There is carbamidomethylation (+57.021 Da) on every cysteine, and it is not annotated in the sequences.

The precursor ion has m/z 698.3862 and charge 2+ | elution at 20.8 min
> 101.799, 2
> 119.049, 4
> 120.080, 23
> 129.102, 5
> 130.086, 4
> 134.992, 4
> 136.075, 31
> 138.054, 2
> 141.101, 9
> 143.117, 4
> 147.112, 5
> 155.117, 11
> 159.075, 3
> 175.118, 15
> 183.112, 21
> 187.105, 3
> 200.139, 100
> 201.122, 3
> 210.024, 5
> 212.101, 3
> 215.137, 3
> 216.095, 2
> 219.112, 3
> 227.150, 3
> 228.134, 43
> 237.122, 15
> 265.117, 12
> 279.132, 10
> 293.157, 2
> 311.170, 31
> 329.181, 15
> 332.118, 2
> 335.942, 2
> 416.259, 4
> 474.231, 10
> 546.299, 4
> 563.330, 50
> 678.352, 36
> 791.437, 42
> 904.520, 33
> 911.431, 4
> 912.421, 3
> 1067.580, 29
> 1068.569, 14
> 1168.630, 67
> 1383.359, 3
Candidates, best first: {"NITYLIDFGLAR": "99%"}
Modifications: none | Cleavages seen: 8 of 11 | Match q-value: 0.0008 | Taxon: Dictyostelium discoideum | Neutral mass: 1394.758 Da | Order not shown by the fragments: N1-I2, G9-A11
Peak identities: y1 (175.118), y4 (416.259), y5 (563.330), y6 (678.352), y7 (791.437), y8 (904.520), y9 (1067.580), y10 (1168.630), b2 (228.134), b3 (329.181), y5-NH3 (546.299), b3-H2O (311.170), b4-H2O (474.231), a2 (200.139), internal IT (215.137), internal TY-CO (237.122), internal TY (265.117), imm F (120.080), imm Y (136.075)

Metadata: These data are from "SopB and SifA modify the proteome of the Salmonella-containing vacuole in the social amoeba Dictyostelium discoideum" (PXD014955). The study covers Dictyostelium discoideum and Salmonella enterica subsp. enterica serovar Typhimurium str. 14028S. The sample: fraction: gel slice 5. Protease for the digest: trypsin. MS2 spectra: HCD, acquired on Q Exactive.